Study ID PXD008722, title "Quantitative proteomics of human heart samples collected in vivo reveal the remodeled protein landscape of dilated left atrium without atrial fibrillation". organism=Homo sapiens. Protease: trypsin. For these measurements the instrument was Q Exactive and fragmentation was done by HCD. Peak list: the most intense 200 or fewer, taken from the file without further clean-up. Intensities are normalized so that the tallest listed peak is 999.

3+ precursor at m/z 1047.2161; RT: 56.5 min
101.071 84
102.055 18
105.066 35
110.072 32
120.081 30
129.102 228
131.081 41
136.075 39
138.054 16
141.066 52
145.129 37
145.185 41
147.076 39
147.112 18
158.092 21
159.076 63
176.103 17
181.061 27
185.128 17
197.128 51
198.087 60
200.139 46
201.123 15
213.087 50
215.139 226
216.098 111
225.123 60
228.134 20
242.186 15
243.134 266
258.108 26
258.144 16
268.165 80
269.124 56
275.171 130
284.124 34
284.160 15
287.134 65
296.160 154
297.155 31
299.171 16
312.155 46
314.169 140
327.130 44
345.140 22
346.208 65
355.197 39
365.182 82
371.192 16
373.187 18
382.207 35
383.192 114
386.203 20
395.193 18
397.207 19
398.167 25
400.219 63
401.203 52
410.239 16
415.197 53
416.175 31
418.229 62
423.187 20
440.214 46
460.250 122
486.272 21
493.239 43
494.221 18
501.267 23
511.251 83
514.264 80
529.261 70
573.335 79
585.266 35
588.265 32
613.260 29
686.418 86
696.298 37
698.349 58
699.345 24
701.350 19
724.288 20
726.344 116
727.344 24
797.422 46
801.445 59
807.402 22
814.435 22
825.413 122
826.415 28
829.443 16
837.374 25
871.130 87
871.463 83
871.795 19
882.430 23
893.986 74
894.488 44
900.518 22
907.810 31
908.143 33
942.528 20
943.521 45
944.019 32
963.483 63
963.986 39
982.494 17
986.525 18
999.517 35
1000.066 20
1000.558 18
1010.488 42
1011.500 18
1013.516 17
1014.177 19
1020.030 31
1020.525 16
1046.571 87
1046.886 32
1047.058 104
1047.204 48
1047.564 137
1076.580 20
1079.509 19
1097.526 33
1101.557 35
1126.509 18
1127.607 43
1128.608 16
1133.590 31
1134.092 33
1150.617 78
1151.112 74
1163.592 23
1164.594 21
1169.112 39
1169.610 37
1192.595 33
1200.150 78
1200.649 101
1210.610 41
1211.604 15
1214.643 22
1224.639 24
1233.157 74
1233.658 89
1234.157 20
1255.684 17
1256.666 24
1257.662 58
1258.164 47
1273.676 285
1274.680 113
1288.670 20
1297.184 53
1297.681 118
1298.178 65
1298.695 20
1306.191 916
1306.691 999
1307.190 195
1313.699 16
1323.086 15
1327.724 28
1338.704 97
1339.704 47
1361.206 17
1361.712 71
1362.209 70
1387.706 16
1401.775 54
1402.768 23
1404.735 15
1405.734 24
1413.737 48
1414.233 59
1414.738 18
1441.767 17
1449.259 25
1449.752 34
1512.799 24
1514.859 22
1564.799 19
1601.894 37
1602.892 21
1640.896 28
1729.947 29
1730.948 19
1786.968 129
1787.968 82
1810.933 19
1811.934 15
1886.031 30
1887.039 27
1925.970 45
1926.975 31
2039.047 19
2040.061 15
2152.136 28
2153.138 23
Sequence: ELASQPDVD[Dehydrated]GFLVGGASLKPEFVDIINAKQ 0.85
PTMs: dehydration on D9
Chemical formula: C142H223N35O45
Theoretical neutral mass: 3138.6237 Da
Mass error: +0.9 ppm
Matched intensity: 63%
Protein: Triosephosphate isomerase (TPI1, P60174)
Measured neutral mass: 3138.626 Da
Annotation:
- 147.076: y1
- 275.171: y2
- 346.208: y3
- 460.250: y4
- 573.335: y5
- 686.418: y6
- 801.445: y7
- 900.518: y8
- 1273.676: y11
- 1401.775: y12
- 1514.859: y13
- 1601.894: y14
- 1729.947: y16
- 1786.968: y17
- 893.986: y17^2
- 1886.031: y18
- 943.521: y18^2
- 1000.066: y19^2
- 1150.617: y22^2
- 1200.150: y23^2
- 1257.662: y24^2
- 1306.191: y25^2
- 1413.737: y27^2
- 1449.259: y28^2
- 243.134: b2
- 314.169: b3
- 401.203: b4
- 529.261: b5
- 258.144: y2-NH3
- 1297.184: y25-H2O^2
- 1297.681: y25-NH3^2
- 1361.206: y26-H2O^2
- 1361.712: y26-NH3^2
- 1404.735: y27-H2O^2
- 225.123: b2-H2O
- 296.160: b3-H2O
- 383.192: b4-H2O
- 511.251: b5-H2O
- 102.055: a1
- 215.139: a2
- 501.267: a5
- 131.081: int. AS-CO
- 141.066: int. AS-H2O
- 159.076: int. AS
- 185.128: int. LA
- 198.087: int. SQ-H2O
- 200.139: int. AK
- 201.123: int. SL
- 213.087: int. PD
- 216.098: int. SQ
- 228.134: int. IN
- 242.186: int. LK
- 269.124: int. ASQ-H2O
- 287.134: int. ASQ
- 299.171: int. INA
- 312.155: int. PDV
- 355.197: int. KPE
- 400.219: int. LASQ
- 415.197: int. D[Dehydrated]GFL
- 440.214: int. QPDV
- 588.265: int. PEFVD
- 613.260: int. PDVD[Dehydrated]GF
- 701.350: int. PEFVDI
- 101.071: Imm-Q
- 120.081: Imm-F
- 894.488: y17^2+i
- 944.019: y18^2+i
- 1151.112: y22^2+i
- 1200.649: y23^2+i
- 1258.164: y24^2+i
- 1274.680: y11+i
- 1298.178: y25-NH3^2+i
- 1306.691: y25^2+i
- 1307.190: y25^2+2i
- 1362.209: y26-NH3^2+i
- 1402.768: y12+i
- 1414.233: y27^2+i
- 1414.738: y27^2+2i
- 1449.752: y28^2+i
- 1602.892: y14+i
- 1730.948: y16+i
- 1787.968: y17+i
- 1887.039: y18+i